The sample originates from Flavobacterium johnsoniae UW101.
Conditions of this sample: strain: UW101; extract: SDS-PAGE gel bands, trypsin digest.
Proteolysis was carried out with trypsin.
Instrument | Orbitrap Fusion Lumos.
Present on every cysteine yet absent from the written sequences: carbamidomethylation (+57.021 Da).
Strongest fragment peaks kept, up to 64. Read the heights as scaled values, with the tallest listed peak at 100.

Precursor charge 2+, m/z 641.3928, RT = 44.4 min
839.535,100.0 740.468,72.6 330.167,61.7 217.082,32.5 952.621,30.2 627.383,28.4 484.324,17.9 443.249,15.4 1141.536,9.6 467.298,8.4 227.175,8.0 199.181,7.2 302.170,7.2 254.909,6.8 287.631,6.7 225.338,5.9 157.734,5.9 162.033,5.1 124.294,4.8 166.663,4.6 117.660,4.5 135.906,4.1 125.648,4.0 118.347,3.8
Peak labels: 627.383 y5 | 740.468 y6 | 839.535 y7 | 443.249 b4 | 199.181 internal II-28 | 227.175 internal II
Suggested sequence: DIITVLPELLR
Assignment confidence: 0.50
Runners-up: DITIVLPELLR (0.25)